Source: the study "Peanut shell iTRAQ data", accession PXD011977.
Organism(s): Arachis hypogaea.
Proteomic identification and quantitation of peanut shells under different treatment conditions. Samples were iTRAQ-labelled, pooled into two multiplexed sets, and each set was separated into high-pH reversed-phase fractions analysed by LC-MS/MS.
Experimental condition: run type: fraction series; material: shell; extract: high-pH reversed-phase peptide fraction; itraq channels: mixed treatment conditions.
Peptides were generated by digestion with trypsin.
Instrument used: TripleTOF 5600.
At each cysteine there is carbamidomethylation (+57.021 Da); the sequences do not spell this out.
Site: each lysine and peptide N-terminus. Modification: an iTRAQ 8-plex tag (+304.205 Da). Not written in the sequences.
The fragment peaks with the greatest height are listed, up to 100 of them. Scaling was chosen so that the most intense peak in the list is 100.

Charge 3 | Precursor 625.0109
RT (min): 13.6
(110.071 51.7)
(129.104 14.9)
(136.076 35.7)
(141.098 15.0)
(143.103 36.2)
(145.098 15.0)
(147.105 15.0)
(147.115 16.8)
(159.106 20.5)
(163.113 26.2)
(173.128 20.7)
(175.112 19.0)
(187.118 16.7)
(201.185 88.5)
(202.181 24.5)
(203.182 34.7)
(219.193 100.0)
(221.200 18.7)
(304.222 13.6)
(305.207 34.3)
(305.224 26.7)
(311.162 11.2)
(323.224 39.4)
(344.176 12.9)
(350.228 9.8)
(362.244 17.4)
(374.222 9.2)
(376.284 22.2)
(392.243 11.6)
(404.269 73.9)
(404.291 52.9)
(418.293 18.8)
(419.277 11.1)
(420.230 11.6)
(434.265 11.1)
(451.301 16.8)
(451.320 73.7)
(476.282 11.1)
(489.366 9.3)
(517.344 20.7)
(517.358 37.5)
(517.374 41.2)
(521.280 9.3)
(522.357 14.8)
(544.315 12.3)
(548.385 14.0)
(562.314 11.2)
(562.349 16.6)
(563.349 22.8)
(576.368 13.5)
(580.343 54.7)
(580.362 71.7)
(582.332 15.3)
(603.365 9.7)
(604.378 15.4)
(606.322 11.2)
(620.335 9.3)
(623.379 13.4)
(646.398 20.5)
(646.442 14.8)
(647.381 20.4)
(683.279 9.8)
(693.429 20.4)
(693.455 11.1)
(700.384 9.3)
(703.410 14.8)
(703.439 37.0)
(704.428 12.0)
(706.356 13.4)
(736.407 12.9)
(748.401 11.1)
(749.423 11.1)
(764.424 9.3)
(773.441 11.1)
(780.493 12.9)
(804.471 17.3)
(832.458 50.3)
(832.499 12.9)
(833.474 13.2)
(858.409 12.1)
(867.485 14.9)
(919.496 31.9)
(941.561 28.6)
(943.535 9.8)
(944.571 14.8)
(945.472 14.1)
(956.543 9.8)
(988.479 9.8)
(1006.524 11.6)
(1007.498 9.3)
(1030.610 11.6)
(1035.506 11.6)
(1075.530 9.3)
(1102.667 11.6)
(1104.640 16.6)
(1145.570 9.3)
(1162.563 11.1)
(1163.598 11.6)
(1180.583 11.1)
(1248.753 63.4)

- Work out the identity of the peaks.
  305.21  cleaved tag
376.28  a1
404.27  b1
434.27  y5 2+
451.32  y1
489.37  a2
517.36  b2
521.28  y7 2+
562.35  y2-H2O
580.36  y2
646.40  b3
693.46  y3
703.44  b4
804.47  a5
832.46  b5
867.49  y5
919.50  b6
1006.52  b7
1075.53  b8-H2O
1162.56  b9-H2O
1180.58  b9

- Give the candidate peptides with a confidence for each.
    VIEGESSSSIEK (prob. 99%)

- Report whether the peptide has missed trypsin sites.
  Missed sites: 0.